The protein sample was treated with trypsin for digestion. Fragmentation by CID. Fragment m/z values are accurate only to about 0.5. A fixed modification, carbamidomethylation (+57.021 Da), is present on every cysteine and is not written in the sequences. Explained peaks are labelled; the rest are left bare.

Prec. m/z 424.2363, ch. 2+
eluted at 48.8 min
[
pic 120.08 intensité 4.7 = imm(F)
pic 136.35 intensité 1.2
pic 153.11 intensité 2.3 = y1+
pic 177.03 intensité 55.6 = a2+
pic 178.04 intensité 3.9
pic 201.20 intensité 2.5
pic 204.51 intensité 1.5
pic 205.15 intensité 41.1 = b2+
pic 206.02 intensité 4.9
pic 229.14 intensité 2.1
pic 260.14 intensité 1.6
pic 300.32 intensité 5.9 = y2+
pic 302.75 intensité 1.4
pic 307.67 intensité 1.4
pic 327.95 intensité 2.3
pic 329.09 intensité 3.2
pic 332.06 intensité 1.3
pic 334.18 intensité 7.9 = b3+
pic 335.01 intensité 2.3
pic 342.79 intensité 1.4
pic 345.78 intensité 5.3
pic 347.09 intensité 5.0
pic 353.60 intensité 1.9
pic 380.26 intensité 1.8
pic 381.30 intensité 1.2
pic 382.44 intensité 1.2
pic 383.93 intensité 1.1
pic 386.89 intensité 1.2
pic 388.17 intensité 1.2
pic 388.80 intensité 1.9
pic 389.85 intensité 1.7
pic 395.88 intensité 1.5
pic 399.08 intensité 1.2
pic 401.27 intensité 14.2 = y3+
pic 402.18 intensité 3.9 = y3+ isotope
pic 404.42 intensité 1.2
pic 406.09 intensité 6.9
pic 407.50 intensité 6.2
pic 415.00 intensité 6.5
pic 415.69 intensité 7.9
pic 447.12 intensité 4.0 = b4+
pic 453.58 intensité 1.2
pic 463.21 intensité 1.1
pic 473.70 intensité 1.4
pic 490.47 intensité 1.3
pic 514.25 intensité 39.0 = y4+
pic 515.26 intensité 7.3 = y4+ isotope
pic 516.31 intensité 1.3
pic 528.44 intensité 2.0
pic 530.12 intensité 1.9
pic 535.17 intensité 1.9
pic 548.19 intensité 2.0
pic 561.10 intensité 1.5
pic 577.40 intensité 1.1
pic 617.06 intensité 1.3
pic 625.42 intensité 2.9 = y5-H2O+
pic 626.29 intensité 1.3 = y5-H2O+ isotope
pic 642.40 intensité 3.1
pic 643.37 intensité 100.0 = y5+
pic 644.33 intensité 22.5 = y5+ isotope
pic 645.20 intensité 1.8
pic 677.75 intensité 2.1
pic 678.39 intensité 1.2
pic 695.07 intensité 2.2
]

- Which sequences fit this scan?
  GFELTFK[Label:13C(6)]
Probability: 0.99

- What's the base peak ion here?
  Peak at m/z 643.37, assigned y5+: the last 5 residues (ELTFK), charge 1+.

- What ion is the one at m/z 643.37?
  Peak at m/z 643.37, assigned y5+: the last 5 residues (ELTFK), charge 1+.